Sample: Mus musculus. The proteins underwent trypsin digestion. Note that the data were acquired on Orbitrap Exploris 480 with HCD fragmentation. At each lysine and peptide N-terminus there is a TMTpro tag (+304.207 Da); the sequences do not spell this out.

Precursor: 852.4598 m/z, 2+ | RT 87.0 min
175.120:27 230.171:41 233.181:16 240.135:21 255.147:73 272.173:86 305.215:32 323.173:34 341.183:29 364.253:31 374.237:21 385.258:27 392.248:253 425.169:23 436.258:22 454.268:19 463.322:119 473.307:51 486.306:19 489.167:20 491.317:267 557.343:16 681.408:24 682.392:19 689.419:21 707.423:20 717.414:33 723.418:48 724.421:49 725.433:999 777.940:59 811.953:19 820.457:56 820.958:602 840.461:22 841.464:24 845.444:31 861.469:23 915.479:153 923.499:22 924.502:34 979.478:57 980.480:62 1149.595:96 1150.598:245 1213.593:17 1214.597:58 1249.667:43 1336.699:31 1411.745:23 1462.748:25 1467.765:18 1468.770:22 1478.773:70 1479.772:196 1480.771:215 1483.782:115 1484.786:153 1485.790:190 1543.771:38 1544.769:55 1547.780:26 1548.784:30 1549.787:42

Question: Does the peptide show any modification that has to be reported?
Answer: Yes, the following: oxidation on M5.

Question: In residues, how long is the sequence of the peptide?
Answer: A total of 13 residues.

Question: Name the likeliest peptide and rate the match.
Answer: SVPEM[Oxidation]DPAATIPR
Probability correct: 0.99

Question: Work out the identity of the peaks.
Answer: 175.120 [y1] | 272.173 [y2] | 385.258 [y3] | 486.306 [y4] | 557.343 [y5] | 725.433 [y7] | 840.461 [y8] | 1213.593 [y11] | 392.248 [b1] | 491.317 [b2] | 717.414 [b4] | 979.478 [b6] | 255.147 [y2-NH3] | 707.423 [y7-H2O] | 923.499 [y9-CH4SO] | 1149.595 [y11-CH4SO] | 473.307 [b2-H2O] | 915.479 [b6-CH4SO] | 364.253 [a1] | 463.322 [a2] | 689.419 [a4] | 820.457 [p-CH4SO(2+)] | 240.135 [internal PAA] | 341.183 [internal PAAT] | 454.268 [internal PAATI] | 489.167 [internal PEM[Oxidation]D] | 305.215 [intact tag] | 980.480 [b6 13C]

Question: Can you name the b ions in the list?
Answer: b1, b2, b4 and b6.

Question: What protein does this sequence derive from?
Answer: TOM1-like protein 2 (Tom1l2, Q5SRX1), residues 168 to 180.

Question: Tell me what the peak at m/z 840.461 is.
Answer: Peak at m/z 840.461, assigned y8: the last 8 residues (DPAATIPR), charge 1+.